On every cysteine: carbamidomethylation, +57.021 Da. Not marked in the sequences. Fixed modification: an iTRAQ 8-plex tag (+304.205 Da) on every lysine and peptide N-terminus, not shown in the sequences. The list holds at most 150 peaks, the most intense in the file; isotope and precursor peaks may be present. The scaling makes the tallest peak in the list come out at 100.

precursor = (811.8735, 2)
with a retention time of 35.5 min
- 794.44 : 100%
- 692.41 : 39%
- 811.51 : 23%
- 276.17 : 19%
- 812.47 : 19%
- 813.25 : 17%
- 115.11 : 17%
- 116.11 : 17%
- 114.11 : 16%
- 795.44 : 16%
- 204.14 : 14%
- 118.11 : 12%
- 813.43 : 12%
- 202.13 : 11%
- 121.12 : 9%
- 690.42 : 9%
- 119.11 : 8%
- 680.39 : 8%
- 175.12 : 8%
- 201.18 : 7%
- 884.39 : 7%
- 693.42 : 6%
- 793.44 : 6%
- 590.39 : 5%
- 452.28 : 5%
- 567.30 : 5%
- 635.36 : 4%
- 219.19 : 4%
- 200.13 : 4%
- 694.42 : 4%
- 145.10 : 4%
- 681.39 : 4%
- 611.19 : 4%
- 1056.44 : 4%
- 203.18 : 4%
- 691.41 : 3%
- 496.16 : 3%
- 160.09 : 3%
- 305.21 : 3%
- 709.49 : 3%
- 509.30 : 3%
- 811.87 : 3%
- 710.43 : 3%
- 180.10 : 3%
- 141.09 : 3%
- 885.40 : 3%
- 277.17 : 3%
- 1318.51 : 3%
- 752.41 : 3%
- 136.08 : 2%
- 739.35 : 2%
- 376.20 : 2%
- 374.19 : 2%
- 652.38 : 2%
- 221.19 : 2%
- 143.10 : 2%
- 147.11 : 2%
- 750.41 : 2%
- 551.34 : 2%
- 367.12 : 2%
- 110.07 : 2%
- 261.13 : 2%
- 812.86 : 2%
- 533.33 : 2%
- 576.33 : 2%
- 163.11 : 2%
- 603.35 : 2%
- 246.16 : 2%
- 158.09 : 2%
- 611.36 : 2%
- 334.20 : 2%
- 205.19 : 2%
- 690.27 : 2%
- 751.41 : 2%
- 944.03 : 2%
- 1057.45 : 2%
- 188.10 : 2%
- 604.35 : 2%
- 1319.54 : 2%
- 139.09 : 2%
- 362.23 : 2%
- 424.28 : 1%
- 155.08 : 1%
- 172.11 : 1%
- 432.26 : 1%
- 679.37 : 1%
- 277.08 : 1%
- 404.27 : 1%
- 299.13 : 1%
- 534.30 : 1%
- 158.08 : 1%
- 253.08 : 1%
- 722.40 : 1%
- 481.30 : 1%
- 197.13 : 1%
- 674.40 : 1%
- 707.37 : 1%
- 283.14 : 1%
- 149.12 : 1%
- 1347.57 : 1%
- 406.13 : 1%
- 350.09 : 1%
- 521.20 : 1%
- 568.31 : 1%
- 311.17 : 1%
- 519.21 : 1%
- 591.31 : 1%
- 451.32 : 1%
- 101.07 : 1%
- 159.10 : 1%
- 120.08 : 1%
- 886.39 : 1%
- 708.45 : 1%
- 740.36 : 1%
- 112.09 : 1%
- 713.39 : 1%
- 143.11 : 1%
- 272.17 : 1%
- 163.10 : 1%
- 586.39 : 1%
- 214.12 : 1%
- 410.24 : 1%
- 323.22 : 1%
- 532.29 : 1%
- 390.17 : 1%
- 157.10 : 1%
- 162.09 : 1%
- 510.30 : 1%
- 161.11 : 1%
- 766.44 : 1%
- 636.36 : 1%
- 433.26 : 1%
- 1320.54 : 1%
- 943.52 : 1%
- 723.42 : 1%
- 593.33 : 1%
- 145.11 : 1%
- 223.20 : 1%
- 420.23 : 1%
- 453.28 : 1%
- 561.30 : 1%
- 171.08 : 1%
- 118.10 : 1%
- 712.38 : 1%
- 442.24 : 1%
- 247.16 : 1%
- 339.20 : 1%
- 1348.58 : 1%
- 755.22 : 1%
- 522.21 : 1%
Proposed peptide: FDGN[Deamidated]GYAAMDTR (45%)
Observed mass: 1621.732 Da
Labelled peaks:
112.09,R-NH3 immonium
114.11,tag reporter
115.11,tag reporter
116.11,tag reporter
118.10,tag reporter
118.11,tag reporter
119.11,tag reporter
121.12,tag reporter
136.08,Y immonium
158.09,y1-NH3
175.12,y1
276.17,y2
277.17,y2 iso1
424.28,a1
452.28,b1
453.28,b1 iso1
567.30,b2
568.31,b2 iso1
739.35,b4
740.36,b4 iso1
811.87,precursor^2+
884.39,y8
885.40,y8 iso1
1056.44,y10
1057.45,y10 iso1
1347.57,b10
1348.58,b10 iso1

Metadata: Organism: Penaeus vannamei. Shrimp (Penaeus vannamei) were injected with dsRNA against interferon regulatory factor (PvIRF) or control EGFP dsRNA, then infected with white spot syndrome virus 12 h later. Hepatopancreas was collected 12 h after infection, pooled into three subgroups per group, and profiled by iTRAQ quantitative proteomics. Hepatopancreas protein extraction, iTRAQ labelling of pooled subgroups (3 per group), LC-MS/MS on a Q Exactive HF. Conditions of this sample: material: hepatopancreas; treatment: white spot syndrome virus infection; time: 12 h post infection. The proteins had been digested by trypsin. The instrument used was Q Exactive HF.